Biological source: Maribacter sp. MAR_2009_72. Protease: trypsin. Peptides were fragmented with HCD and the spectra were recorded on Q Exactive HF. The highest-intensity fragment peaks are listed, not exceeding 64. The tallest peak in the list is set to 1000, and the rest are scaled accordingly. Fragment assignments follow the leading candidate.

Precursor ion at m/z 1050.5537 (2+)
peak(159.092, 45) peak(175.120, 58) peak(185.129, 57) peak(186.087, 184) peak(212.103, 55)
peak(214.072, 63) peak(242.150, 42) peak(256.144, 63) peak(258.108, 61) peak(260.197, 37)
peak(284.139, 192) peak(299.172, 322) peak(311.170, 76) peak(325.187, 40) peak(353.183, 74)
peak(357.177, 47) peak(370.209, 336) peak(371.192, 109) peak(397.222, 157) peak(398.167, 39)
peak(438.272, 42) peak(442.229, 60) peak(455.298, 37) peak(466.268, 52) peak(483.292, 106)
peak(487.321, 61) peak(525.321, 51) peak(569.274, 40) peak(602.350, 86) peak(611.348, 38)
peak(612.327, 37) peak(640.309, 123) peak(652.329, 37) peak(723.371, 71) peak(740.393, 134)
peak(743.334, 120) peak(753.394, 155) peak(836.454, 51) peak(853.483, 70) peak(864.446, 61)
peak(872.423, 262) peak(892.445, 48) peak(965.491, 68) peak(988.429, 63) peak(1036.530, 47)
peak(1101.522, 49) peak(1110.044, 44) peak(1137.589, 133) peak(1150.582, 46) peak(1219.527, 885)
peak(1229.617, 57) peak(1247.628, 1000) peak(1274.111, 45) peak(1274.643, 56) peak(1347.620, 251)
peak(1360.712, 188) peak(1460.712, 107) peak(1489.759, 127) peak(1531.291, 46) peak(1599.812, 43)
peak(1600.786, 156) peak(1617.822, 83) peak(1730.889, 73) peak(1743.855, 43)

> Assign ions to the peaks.
260.20 y2
487.32 y4
602.35 y5
864.45 y7
965.49 y8
1036.53 y9
1150.58 y10
1247.63 y11
1360.71 y12
1489.76 y13
1617.82 y14
1730.89 y15
186.09 b2
299.17 b3
370.21 b4
483.29 b5
611.35 b6
740.39 b7
853.48 b8
1229.62 y11-H2O
1599.81 y14-H2O
1600.79 y14-NH3
353.18 b4-NH3
466.27 b5-NH3
723.37 b7-NH3
836.45 b8-NH3
455.30 a5
185.13 internal IA
212.10 internal PN
242.15 internal IQ
258.11 internal QE
325.19 internal LPN
371.19 internal IQE
442.23 internal AIQE

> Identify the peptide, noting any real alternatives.
- ANIAIQELPNATFDDQVLK (99%)

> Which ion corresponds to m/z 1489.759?
The annotation at m/z 1489.759 is y13, which stands for the last 13 residues (ELPNATFDDQVLK), charge 1+.

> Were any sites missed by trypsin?
Missed cleavages: none.

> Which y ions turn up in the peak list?
y2, y4, y5, y7, y8, y9, y10, y11, y12, y13, y14 and y15.

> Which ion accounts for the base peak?
For m/z 1247.628, the assignment is y11: the last 11 residues (PNATFDDQVLK), charge 1+.